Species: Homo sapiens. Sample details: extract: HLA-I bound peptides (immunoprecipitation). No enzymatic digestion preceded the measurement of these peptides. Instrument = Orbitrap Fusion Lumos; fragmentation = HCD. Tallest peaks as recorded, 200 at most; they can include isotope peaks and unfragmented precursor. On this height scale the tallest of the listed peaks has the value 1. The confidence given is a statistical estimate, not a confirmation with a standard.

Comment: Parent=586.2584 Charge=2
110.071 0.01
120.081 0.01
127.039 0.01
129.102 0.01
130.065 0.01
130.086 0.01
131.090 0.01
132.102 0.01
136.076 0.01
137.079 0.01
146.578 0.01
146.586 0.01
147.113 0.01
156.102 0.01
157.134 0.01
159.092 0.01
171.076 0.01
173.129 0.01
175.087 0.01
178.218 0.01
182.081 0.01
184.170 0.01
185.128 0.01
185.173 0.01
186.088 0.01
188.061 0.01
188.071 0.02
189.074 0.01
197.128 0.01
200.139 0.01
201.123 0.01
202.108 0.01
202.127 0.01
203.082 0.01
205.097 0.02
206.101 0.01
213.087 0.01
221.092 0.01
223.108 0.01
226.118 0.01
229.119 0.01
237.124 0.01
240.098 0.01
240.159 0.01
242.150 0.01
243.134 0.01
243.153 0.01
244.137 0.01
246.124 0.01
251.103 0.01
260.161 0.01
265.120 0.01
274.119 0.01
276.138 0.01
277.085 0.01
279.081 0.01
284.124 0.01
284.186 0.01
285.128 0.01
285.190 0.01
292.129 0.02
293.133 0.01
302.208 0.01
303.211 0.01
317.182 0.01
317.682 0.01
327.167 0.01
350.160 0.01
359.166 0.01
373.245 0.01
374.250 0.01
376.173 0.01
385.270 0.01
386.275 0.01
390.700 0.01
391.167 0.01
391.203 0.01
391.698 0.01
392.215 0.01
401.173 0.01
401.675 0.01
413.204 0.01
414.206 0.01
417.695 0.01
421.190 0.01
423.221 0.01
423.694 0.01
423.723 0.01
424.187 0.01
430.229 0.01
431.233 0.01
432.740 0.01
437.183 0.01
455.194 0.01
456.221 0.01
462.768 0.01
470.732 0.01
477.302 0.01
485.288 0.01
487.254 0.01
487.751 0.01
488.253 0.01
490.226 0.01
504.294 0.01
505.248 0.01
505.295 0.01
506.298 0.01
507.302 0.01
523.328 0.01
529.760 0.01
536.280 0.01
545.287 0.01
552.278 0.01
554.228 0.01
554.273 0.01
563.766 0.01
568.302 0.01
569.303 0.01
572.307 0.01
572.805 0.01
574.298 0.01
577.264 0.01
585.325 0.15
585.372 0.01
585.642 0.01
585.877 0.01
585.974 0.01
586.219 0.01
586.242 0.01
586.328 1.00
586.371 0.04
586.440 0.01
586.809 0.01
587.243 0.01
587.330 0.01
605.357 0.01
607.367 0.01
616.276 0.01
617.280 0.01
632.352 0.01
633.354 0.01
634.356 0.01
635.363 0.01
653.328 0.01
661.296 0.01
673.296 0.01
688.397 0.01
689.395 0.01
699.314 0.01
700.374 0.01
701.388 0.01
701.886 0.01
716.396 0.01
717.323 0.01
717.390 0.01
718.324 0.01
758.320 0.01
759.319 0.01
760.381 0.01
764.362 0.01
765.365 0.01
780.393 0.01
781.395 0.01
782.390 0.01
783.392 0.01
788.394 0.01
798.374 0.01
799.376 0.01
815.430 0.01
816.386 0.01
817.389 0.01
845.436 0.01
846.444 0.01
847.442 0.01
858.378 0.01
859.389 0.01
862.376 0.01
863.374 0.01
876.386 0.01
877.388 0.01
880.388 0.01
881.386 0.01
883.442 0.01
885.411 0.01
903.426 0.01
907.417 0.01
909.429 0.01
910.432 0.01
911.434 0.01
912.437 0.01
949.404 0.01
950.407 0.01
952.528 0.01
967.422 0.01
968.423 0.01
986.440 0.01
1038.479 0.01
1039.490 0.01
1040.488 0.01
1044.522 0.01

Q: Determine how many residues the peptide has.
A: Residue count: 9.

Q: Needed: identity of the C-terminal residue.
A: Tryptophan [W].

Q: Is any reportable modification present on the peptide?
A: Yes, the peptide is modified: oxidation on M2.

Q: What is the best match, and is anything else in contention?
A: KM(ox)DPQTYSW (99%)

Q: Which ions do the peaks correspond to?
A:
* 136.08 = Imm-Y
* 137.08 = Imm-Y 13C
* 159.09 = Imm-W
* 205.10 = y(1)
* 206.10 = y(1) 13C
* 274.12 = y(2)-18
* 276.14 = b(2)
* 292.13 = y(2)
* 293.13 = y(2) 13C
* 327.17 = b(3)-64
* 350.16 = b(6)-18(2+)
* 359.17 = b(6)(2+)
* 391.17 = b(3)
* 437.18 = y(3)-18
* 455.19 = y(3)
* 490.23 = internal PQTY
* 552.28 = b(5)-64
* 577.26 = internal PQTYS
* 616.28 = b(5)
* 617.28 = b(5) 13C
* 653.33 = b(6)-64
* 699.31 = b(6)-18
* 717.32 = b(6)
* 718.32 = b(6) 13C
* 816.39 = b(7)-64
* 817.39 = b(7)-64 13C
* 862.38 = b(7)-18
* 863.37 = b(7)-18 13C
* 880.39 = b(7)
* 881.39 = b(7) 13C
* 903.43 = b(8)-64
* 949.40 = b(8)-18
* 950.41 = b(8)-18 13C
* 967.42 = b(8)
* 968.42 = b(8) 13C

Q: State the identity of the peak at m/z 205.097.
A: m/z 205.097: y(1), the last residue (W), charge 1+.

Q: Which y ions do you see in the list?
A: y1, y2 and y3.

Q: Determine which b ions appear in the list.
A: b2, b3, b5, b6, b7 and b8.